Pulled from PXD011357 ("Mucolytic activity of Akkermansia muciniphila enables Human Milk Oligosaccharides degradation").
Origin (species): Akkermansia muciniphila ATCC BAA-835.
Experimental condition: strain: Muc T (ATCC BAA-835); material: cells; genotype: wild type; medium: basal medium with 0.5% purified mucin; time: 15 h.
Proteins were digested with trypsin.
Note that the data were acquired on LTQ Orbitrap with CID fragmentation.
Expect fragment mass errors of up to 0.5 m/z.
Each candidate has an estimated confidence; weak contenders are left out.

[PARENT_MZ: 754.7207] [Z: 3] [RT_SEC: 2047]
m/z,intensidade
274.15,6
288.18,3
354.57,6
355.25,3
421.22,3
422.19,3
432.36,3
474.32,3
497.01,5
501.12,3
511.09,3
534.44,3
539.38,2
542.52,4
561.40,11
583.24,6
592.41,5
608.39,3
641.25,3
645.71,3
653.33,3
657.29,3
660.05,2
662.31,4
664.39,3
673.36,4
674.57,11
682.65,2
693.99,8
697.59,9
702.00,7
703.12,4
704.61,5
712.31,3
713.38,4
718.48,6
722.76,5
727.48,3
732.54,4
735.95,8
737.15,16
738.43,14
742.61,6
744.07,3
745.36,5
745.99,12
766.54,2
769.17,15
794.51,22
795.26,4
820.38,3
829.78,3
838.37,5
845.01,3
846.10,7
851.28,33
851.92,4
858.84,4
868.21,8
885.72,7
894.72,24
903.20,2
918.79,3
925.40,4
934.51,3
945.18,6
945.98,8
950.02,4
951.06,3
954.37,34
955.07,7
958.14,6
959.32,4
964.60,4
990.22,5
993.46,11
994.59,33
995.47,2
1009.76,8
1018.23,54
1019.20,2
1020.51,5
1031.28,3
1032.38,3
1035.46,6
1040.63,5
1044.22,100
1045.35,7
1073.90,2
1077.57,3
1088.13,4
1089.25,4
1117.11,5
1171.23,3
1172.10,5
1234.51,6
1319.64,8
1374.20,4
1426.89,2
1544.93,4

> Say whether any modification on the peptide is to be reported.
The answer is no.

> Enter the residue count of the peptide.
The peptide has 22 residues.

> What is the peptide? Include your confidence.
LIGAPPGYVGYEEGGQLSEAVR
Confidence: 0.99

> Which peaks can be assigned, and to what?
274.15,y2
561.40,y5
697.59,y13++
738.43,y14-H2O++
769.17,b8
794.51,b16++
851.28,b17++
868.21,b9
894.72,b18++
925.40,b10
954.37,y18++
994.59,b20++
1018.23,y20++
1044.22,b21++

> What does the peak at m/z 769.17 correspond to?
m/z 769.17 is labelled b8, which refers to the first 8 residues (LIGAPPGY), charge 1+.

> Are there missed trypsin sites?
No, none.

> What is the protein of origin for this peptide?
Chaperone protein ClpB (clpB, B2UQD4), residues 649 to 670.

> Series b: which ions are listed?
b8, b9, b10, b16, b17, b18, b20 and b21.